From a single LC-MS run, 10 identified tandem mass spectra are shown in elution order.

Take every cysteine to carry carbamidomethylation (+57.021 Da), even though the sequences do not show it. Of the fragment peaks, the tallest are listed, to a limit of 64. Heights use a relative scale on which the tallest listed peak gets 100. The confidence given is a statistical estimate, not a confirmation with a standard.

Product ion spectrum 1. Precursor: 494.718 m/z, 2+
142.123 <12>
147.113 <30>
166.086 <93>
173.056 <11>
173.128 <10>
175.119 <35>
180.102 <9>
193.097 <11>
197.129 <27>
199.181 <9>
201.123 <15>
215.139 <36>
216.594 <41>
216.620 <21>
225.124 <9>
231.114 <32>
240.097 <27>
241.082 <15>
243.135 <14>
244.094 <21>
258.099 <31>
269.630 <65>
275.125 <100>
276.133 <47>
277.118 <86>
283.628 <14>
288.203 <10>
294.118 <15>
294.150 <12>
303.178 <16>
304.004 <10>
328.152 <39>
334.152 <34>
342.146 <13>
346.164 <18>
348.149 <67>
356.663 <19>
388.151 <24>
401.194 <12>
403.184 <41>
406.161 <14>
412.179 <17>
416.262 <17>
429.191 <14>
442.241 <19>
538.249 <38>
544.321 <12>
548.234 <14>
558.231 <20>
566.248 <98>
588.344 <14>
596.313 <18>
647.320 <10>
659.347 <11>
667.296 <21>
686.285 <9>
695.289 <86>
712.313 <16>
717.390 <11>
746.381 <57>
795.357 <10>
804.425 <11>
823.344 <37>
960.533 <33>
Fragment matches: 166.086 = y1 +F, 275.125 = b2 +HH, 346.164 = b3 +A, 403.184 = b4 +G, 566.248 = b5 +Y, 283.628 = b5(2+), 695.289 = b6 +E, 348.149 = b6(2+), 823.344 = b7 +Q, 412.179 = b7(2+), 276.133 = y2-18, 277.118 = y2-17, 406.161 = y3-17, 328.152 = b3-18, 548.234 = b5-18, 538.249 = a5, 667.296 = a6, 795.357 = a7, 429.191 = HAGY internal
Likeliest peptide: HHAGYEQF
How sure: near certain

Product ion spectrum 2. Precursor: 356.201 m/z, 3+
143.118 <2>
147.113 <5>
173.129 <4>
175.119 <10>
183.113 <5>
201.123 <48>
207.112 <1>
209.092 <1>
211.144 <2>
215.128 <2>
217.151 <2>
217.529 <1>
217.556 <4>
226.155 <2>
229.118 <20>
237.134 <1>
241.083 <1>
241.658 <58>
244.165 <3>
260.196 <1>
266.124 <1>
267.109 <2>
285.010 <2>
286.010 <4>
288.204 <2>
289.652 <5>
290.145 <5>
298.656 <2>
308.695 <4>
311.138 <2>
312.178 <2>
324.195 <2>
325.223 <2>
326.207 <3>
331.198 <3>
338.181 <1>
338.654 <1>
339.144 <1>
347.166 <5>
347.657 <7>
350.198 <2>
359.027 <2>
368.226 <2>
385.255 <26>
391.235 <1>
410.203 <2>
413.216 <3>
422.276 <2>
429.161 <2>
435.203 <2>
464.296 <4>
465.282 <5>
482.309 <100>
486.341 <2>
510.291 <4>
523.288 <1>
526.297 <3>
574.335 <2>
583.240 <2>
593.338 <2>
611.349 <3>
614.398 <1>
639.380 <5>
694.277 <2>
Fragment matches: 147.113 = y1 +K, 413.216 = y3 +HE, 207.112 = y3(2+), 526.297 = y4 +L, 639.380 = y5 +L, 241.083 = b2-17, 311.138 = b3-18, 410.203 = b4-18, 523.288 = b5-18, 350.198 = p-18(3+)
Likeliest peptide: QEAVLLHEK
How sure: very likely

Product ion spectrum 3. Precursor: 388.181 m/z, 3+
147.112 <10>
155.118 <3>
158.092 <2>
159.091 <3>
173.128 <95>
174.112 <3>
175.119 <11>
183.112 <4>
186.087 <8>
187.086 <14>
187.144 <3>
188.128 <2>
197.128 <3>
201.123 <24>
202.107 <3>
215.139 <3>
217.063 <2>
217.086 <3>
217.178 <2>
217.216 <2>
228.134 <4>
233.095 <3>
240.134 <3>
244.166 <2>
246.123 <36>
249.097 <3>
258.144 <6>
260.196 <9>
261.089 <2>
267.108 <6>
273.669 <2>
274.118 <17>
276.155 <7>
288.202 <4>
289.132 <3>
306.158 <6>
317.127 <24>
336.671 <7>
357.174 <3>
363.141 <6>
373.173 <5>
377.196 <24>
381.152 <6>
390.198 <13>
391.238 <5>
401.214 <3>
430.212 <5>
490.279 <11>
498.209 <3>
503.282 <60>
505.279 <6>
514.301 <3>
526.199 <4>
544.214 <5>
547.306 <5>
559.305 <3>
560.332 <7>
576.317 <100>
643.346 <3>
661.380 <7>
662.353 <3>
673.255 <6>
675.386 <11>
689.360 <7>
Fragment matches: 175.119 = y1 +R, 306.158 = y2 +M, 377.196 = y3 +A, 490.279 = y4 +I, 267.108 = b2 +EH, 381.152 = b3 +N, 544.214 = b4 +Y, 673.255 = b5 +E, 158.092 = y1-17, 289.132 = y2-17, 249.097 = b2-18, 363.141 = b3-18, 526.199 = b4-18
Likeliest peptide: EHNYEIAMR
How sure: very likely
Likely co-fragmented peptide: TVANMIK, charge 2, m/z 388.72; its peaks: 147.112 = y1, 201.123 = b2, 260.196 = y2, 391.238 = y3, 505.279 = y4, 576.317 = y5, 675.386 = y6

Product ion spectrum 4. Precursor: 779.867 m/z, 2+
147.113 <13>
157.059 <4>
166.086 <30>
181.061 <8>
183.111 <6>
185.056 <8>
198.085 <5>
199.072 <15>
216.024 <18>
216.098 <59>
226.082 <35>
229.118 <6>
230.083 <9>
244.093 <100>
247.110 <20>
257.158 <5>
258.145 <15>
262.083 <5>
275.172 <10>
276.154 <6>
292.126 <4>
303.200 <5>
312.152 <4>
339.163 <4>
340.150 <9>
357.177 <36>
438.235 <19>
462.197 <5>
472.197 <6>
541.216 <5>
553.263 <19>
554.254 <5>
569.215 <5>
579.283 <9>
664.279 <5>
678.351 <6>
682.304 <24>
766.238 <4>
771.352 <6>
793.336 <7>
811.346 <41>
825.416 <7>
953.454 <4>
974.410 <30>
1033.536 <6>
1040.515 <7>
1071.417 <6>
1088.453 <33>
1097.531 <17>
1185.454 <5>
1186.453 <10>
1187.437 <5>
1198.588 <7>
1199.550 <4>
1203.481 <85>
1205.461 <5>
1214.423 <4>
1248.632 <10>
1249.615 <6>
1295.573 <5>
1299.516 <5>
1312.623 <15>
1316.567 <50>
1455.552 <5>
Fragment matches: 147.113 = y1 +K, 303.200 = y3 +GV, 579.283 = y5 +M[Oxidation]E, 678.351 = y6 +V, 825.416 = y7 +F, 1040.515 = y9 +SQ, 1097.531 = y10 +G, 1198.588 = y11 +T, 1312.623 = y12 +N, 247.110 = b2 +VM[Oxidation], 462.197 = b4 +NT, 1033.536 = y10-64, 1295.573 = y12-17, 183.111 = b2-64, 771.352 = p-17(2+)
Likeliest peptide: VM[Oxidation]NTGSQFVM[Oxidation]EGVK
How sure: very likely
Likely co-fragmented peptide: NEIDNYEEDYQK, charge 2, m/z 780.33; its peaks: 244.093 = b2, 275.172 = y2, 357.177 = b3, 438.235 = y3, 553.263 = y4, 682.304 = y5, 811.346 = y6, 974.410 = y7, 1088.453 = y8, 1203.481 = y9, 1316.567 = y10

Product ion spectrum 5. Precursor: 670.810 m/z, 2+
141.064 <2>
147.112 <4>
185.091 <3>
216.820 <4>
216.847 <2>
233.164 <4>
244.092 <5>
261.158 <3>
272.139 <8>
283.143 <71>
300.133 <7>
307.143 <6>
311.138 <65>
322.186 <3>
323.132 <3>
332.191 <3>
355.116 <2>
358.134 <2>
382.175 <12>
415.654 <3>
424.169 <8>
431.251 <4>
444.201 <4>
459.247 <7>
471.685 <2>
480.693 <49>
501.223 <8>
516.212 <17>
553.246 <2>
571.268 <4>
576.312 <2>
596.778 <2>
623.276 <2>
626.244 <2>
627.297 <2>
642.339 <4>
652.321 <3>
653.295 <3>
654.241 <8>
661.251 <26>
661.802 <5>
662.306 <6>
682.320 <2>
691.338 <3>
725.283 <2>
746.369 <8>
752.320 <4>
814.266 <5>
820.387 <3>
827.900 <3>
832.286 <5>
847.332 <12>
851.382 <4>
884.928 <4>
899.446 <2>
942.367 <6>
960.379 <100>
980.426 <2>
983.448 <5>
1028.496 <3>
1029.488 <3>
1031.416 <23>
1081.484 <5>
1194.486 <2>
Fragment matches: 147.112 = y1 +K, 332.191 = y3 +GQ, 576.312 = y5 +LM, 691.338 = y6 +D, 820.387 = y7 +E, 983.448 = y8 +Y, 661.802 = p-18(2+), 662.306 = p-17(2+)
Likeliest peptide: QTQYEDLMGQK
How sure: very likely

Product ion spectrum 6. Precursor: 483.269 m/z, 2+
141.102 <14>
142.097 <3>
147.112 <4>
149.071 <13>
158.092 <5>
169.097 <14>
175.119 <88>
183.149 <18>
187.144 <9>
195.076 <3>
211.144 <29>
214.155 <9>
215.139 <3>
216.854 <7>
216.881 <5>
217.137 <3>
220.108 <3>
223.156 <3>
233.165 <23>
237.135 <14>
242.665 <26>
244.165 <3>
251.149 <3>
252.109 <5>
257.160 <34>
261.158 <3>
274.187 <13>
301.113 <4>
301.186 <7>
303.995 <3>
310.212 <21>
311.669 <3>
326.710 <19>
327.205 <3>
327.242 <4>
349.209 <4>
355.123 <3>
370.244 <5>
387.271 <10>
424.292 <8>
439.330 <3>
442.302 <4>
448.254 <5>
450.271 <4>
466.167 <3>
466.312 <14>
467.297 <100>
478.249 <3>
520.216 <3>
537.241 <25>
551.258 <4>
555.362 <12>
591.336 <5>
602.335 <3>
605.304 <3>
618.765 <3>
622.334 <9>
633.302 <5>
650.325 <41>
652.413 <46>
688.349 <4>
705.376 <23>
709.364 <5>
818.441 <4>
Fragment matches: 147.112 = y1 +K, 349.209 = y3 +TT, 478.249 = y4 +E, 591.336 = y5 +I, 705.376 = y6 +N, 261.158 = b2 +FI, 688.349 = y6-17, 233.165 = a2
Likeliest peptide: FINIETTK
How sure: very likely

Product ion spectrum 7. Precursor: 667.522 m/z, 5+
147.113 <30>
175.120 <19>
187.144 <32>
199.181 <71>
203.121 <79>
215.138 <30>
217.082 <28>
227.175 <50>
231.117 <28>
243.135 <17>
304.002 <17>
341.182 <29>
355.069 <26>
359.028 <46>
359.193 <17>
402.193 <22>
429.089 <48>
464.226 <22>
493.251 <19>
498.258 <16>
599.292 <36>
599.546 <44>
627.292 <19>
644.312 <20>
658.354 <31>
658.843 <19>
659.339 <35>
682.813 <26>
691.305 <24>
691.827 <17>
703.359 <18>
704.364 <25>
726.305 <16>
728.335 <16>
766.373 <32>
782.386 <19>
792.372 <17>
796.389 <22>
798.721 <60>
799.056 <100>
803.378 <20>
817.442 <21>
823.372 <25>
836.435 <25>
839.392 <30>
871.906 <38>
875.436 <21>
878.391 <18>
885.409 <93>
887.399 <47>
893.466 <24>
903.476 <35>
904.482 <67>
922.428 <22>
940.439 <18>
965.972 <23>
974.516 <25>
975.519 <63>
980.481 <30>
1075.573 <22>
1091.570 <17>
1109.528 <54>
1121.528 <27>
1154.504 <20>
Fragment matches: 175.120 = y1 +R, 498.258 = y3 +WH, 782.386 = y5 +FH, 1154.504 = y9, 627.292 = y10(2+) +V, 796.389 = y13(2+) +PLQ, 965.972 = y16(2+) +PNQ, 644.312 = y16(3+), 766.373 = y20(3+), 798.721 = y21(3+) +P, 726.305 = b7, 839.392 = b8 +L, 940.439 = b9 +T, 871.906 = b17(2+), 682.813 = y11-17(2+), 922.428 = b9-18, 799.056 = y21(3+)+i
Likeliest peptide: VDDHGTTLTPAASHPNQPLQVGDEAFHWHR
How sure: very likely
Likely co-fragmented peptide: SASLASIDAELQK, charge 2, m/z 666.85; its peaks: 147.113 = y1, 359.193 = b4, 703.359 = y6, 903.476 = y8, 974.516 = y9

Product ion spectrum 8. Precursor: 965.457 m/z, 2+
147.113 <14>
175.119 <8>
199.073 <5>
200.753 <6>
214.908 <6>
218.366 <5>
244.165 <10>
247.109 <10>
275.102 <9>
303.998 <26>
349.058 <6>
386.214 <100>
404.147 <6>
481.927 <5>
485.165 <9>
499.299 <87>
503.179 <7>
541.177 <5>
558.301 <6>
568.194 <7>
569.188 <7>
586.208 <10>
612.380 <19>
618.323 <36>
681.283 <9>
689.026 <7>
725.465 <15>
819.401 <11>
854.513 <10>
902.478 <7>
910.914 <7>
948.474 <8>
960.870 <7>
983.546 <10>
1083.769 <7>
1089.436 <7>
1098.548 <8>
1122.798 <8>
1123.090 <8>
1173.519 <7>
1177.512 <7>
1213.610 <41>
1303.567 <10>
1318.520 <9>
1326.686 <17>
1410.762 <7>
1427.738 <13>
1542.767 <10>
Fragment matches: 175.119 = y1 +R, 386.214 = y3 +PN, 499.299 = y4 +L, 612.380 = y5 +I, 725.465 = y6 +L, 854.513 = y7 +E, 983.546 = y8 +E, 1213.610 = y10 +DD, 1326.686 = y11 +I, 1427.738 = y12 +T, 1542.767 = y13 +D, 503.179 = b5, 1318.520 = b12, 199.073 = b2-18, 485.165 = b5-18, 586.208 = b6-18
Likeliest peptide: ESGNDTIDDEELILPNR
How sure: near certain

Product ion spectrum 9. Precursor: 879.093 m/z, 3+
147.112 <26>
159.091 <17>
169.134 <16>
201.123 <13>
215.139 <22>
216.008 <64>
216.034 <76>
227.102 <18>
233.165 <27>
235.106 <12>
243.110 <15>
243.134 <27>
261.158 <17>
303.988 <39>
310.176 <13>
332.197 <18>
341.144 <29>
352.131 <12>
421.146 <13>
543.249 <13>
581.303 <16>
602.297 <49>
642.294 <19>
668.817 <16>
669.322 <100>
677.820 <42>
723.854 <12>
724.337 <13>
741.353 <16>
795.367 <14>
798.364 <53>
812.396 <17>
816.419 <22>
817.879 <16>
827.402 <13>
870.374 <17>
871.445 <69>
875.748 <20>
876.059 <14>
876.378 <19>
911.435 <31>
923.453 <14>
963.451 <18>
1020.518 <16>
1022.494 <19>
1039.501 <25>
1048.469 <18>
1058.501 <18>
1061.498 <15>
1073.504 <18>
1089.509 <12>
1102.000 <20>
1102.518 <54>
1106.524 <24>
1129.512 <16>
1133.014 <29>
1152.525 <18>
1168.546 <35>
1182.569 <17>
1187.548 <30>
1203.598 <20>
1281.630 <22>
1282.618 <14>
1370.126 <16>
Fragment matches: 147.112 = y1 +K, 669.322 = y5, 798.364 = y6 +E, 911.435 = y7 +L, 1039.501 = y8 +Q, 1168.546 = y9 +E, 1281.630 = y10 +L, 243.134 = b2 +IE, 642.294 = b7, 741.353 = b8 +V, 812.396 = b9 +A, 1022.494 = y8-17, 724.337 = b8-17, 795.367 = b9-17, 1152.525 = b12-17, 215.139 = a2
Likeliest peptide: IEGGNGNVATQQNALEQLEPDYFK
How sure: very likely

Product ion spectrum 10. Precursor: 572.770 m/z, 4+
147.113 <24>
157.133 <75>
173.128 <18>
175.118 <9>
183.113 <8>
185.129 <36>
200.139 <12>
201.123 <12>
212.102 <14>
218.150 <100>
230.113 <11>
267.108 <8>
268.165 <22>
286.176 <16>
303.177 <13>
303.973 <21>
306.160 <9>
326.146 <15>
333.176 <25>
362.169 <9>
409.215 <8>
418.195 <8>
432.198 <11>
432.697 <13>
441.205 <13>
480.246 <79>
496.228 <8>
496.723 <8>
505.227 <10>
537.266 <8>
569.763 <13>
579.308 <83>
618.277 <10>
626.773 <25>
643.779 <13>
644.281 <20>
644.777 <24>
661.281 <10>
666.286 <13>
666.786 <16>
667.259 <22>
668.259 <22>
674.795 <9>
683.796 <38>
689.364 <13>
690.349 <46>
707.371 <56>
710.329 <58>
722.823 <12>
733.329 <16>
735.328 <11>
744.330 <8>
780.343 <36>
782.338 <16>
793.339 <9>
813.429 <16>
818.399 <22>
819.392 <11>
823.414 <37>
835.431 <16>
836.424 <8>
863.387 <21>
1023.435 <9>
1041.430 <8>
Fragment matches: 175.118 = y1 +R, 303.177 = y2 +Q, 710.329 = y5 +MFE, 823.414 = y6 +I, 267.108 = b2 +EH, 1041.430 = b8, 626.773 = b10(2+) +PN, 683.796 = b11(2+) +N, 733.329 = b12(2+) +V, 1023.435 = b8-18, 674.795 = b11-18(2+)
Likeliest peptide: EHDFFHLDPNNVIMFEQR
How sure: very likely

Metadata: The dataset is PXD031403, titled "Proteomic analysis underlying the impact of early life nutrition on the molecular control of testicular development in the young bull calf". The sample was taken from Bos taurus. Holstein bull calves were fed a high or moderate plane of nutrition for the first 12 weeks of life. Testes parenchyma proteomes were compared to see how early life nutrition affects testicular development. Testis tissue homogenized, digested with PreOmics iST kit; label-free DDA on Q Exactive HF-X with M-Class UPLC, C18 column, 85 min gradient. Sample details: material: testes parenchyma. Digestion enzyme: trypsin. Fragmentation was done with HCD.